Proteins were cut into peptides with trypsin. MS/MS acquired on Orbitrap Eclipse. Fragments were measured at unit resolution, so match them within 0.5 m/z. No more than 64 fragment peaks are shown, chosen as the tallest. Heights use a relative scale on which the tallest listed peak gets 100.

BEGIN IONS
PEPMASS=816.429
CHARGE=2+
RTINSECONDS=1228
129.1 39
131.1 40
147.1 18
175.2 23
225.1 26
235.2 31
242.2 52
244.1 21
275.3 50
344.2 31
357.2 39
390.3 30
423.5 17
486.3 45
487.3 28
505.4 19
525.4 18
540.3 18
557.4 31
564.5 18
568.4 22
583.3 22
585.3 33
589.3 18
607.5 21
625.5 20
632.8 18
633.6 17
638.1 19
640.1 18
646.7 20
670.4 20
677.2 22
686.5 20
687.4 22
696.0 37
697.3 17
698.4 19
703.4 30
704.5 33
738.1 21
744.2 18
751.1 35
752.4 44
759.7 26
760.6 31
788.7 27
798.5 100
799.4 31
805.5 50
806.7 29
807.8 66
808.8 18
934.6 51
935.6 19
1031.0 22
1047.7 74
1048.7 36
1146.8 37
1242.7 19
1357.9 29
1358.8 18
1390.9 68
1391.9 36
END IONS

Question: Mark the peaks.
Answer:
- y1 +K, 147.1
- y2 +K, 275.3
- y3 +D, 390.3
- y4 +D, 505.4
- y6 +AK, 704.5
- y7 +T, 805.5
- y8 +E, 934.6
- y9 +L, 1047.7
- y10 +V, 1146.8
- y12 +DE, 1390.9
- y12²⁺, 696.0
- b2 +LQ, 242.2
- b3 +D, 357.2
- b4 +E, 486.3
- b5 +V, 585.3
- b6 +L, 698.4
- b10²⁺, 564.5
- b11 +D, 1242.7
- y1-H2O, 129.1
- y6-H2O, 686.5
- y6-NH3, 687.4
- b2-NH3, 225.1
- b5-NH3, 568.4
- a5, 557.4
- a6, 670.4
- precursor-H2O²⁺, 807.8
- y7 13C, 806.7
- y8 13C, 935.6
- y9 13C, 1048.7
- y12 13C, 1391.9

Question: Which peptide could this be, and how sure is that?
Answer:
- LQDEVLETAKDDKK [0.99]

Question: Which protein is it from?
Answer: U6 snRNA-associated Sm-like protein LSm4 (LSM4, A0A125YMX1), residues 72 to 85.

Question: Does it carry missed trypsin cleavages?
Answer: Yes, 2: after K10 and K13.

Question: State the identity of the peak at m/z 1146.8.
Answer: The ion observed at m/z 1146.8 is y10. It represents the last 10 residues (VLETAKDDKK), charge 1+.

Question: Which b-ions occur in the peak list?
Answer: b2, b3, b4, b5, b6, b10 and b11.